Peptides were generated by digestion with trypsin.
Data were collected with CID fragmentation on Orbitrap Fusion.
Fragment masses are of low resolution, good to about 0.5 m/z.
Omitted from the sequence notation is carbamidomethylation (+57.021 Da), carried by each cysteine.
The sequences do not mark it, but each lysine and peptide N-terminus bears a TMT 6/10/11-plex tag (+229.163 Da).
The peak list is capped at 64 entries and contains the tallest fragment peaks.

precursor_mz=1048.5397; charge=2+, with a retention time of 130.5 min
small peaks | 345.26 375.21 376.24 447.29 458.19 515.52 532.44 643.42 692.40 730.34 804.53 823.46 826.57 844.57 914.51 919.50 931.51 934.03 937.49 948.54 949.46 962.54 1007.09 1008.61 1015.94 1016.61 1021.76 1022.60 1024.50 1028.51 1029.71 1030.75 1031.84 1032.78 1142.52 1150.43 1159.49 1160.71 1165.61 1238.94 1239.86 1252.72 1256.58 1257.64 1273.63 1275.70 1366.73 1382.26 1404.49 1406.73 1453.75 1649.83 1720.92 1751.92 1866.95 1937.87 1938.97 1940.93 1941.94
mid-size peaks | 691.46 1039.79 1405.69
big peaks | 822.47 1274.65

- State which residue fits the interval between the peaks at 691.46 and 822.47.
  For a gap of 131.01, the match is methionine (M), with residue mass 131.04.

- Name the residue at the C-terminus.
  Lysine, written K.

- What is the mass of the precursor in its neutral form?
  (m/z − 1.00728) × 2 = 2095.065 Da.

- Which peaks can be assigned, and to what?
  376.24 is y1 | 447.29 is y2 | 691.46 is y4 | 822.47 is y5 | 937.49 is y6 | 1165.61 is y8 | 1252.72 is y9 | 1366.73 is y10 | 1453.75 is y11 | 1751.92 is y14 | 345.26 is b1 | 458.19 is b2 | 643.42 is b4 | 730.34 is b5 | 844.57 is b6 | 931.51 is b7 | 1159.49 is b9 | 1274.65 is b10 | 1405.69 is b11 | 1649.83 is b13 | 1720.92 is b14 | 804.53 is y5-H2O | 919.50 is y6-H2O | 826.57 is b6-H2O | 914.51 is b7-NH3 | 1028.51 is b8-H2O | 1142.52 is b9-NH3 | 1256.58 is b10-H2O | 1257.64 is b10-NH3 | 1039.79 is precursor-H2O++ | 692.40 is y4 isotope | 823.46 is y5 isotope | 1029.71 is b8-H2O isotope | 1275.70 is b10 isotope | 1406.73 is b11 isotope

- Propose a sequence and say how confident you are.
  DLGQSNSDLDMPFAK
Probability: 99%

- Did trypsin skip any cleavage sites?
  There are none.